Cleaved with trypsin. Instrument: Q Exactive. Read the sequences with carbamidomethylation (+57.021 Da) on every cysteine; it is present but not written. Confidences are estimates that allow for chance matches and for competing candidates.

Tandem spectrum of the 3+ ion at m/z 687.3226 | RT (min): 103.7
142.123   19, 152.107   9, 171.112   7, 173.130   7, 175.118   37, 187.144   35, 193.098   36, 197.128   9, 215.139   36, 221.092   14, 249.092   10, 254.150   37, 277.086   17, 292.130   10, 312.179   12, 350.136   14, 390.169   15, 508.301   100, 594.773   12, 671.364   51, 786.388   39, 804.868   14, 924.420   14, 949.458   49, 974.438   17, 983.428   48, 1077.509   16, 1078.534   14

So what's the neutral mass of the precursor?
2058.946 Da = 3 × (m/z − 1.00728).

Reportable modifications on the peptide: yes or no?
The answer is no.

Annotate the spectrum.
- y1, 175.118
- y2, 312.179
- y4, 508.301
- y5, 671.364
- y6, 786.388
- y7, 949.458
- y8, 1077.509
- b2, 215.139
- b9, 983.428
- y9-NH3²⁺, 594.773
- y13-NH3²⁺, 804.868
- b2-H2O, 197.128
- b3-H2O, 254.150
- a2, 187.144
- int GY-CO, 193.098
- int GY, 221.092
- int YQ, 292.130
- int GYE, 350.136

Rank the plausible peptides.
{"LTGYEAGYQQYDYPVHR": "99%"}

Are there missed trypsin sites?
No missed cleavages.

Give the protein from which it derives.
Solute-binding protein family 5 domain-containing protein (THAPSDRAFT_bd938, B8LEL7, Thalassiosira pseudonana), residues 181 to 197.